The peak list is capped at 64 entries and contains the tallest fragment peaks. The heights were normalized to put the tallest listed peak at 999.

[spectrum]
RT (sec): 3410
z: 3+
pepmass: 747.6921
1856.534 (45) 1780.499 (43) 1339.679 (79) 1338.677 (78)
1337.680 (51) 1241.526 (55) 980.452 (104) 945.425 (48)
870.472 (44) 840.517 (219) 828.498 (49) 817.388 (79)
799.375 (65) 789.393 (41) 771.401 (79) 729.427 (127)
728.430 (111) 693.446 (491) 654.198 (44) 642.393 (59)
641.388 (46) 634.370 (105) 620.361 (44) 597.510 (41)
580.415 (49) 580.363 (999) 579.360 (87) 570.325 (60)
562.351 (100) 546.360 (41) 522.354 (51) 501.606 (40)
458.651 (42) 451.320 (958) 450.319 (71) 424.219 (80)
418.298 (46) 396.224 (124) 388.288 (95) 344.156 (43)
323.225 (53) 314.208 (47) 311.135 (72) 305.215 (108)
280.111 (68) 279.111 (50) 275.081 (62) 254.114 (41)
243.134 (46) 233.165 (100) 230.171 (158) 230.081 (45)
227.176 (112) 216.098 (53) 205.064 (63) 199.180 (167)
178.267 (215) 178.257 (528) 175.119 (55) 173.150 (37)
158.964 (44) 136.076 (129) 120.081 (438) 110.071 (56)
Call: LLSQQC[Carbamidomethyl]SYM[Oxidation]GGC[Carbamidomethyl]FLEK[TMTpro] (prob. 99%)
Mass error: -2.5 ppm; Intensity explained: 57%; Cleavages seen: 10 of 15; Protein match: Sarcalumenin (Srl, Q7TQ48); Location: 414-429; Species: Mus musculus; Neutral mass: 2240.054 Da
Fragment annotation:
451.320,y1 +K[TMTpro]
580.363,y2 +E
693.446,y3 +L
840.517,y4 +F
227.176,b2 +LL
314.208,b3 +S
570.325,b5 +QQ
817.388,b7 +C[Carbamidomethyl]S
980.452,b8 +Y
1241.526,b11 +M[Oxidation]GG
562.351,y2-H2O
799.375,b7-H2O
199.180,a2
789.393,a7
205.064,internal M[Oxidation]G
216.098,internal SQ
243.134,internal LE
275.081,internal GGC[Carbamidomethyl]
344.156,internal SQQ
120.081,Imm-F
136.076,Imm-Y
305.215,whole tag

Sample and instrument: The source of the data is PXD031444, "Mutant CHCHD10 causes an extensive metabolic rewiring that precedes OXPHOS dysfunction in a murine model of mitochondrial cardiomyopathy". This sample is of Mus musculus origin. Conditions of this sample: material: heart. enzyme=trypsin. Acquisition details: instrument Orbitrap Fusion Lumos, fragmentation HCD.